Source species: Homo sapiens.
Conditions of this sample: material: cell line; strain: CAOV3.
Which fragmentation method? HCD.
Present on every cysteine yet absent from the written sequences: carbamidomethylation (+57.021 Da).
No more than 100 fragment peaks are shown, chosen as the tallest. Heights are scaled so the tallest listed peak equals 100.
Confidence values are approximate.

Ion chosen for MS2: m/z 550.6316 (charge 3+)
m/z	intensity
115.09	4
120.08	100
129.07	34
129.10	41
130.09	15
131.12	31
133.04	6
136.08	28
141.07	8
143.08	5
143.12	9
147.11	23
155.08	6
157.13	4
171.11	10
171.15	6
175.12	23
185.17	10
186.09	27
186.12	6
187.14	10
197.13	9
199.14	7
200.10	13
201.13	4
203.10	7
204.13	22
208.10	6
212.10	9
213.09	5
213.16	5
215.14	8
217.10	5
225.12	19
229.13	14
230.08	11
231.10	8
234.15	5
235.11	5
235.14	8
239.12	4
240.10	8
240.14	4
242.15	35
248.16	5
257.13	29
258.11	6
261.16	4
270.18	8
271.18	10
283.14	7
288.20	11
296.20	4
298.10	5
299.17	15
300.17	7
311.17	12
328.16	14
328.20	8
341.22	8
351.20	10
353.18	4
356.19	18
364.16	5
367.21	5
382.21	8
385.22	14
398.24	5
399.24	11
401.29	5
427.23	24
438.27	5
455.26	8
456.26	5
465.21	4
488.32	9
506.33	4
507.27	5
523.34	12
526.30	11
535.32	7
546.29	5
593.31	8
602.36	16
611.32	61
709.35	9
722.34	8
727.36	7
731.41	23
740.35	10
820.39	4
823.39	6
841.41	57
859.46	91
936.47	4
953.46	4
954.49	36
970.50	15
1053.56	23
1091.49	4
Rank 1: [+42.0106]-KAGGAAVVITEPEHTK
Assignment confidence: 80%
Alternative assignments: K[+42.0106]AGGAAVVITEPEHTK, 5%
Positional isomers that this scan does not fully resolve.
Source protein: Protein RCC2 (RCC2, Q9P258); Protein's organism: Homo sapiens; Observed mass: 1648.873 Da
Peaks accounted for (first sequence): [(129.10, "y1-H2O"), (130.09, "y1-NH3"), (143.12, "a1"), (147.11, "y1"), (171.11, "b1"), (186.09, "internal-AGG"), (200.10, "internal-GAA"), (225.12, "b2-NH3"), (242.15, "b2"), (248.16, "y2"), (257.13, "internal-AGGA"), (270.18, "internal-AVV"), (271.18, "a3"), (299.17, "b3"), (328.20, "a4"), (341.22, "internal-AAVV"), (356.19, "b4"), (364.16, "internal-PEH"), (367.21, "y3-H2O"), (385.22, "y3"), (399.24, "a5"), (427.23, "b5"), (465.21, "internal-PEHT"), (611.32, "y5"), (722.34, "y6-H2O"), (740.35, "y6"), (823.39, "y7-H2O"), (841.41, "y7"), (954.49, "y8"), (1053.56, "y9")]